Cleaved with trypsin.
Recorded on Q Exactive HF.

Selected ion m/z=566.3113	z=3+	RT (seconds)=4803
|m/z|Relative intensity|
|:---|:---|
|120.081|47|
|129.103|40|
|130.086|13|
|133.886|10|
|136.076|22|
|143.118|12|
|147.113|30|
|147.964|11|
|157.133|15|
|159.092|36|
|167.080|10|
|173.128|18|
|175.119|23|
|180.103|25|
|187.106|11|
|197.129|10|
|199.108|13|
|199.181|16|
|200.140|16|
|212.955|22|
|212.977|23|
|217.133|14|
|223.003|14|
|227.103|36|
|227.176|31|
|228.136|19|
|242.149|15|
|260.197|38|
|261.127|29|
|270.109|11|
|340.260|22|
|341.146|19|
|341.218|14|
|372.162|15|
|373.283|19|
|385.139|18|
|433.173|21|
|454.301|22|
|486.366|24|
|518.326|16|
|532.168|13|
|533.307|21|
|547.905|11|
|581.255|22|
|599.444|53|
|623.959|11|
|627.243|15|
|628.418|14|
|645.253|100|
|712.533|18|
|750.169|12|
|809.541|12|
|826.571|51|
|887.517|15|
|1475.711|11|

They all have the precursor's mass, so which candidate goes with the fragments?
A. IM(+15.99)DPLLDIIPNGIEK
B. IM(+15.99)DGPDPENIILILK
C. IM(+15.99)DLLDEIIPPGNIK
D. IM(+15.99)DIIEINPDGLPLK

The answer is B.

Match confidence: 99%
Matched peaks: 147.113 (y1), 260.197 (y2), 373.283 (y3), 486.366 (y4), 599.444 (y5), 712.533 (y6), 826.571 (y7), 261.127 (b2), 433.173 (b4), 645.253 (b6), 129.103 (y1-H2O), 130.086 (y1-NH3), 809.541 (y7-NH3), 518.326 (y9-NH3^2), 197.129 (b2-CH4SO), 581.255 (b6-CH4SO), 627.243 (b6-H2O), 270.109 (DGP internal), 340.260 (IIL internal), 341.146 (PEN internal), 341.218 (NII internal), 454.301 (NIIL internal)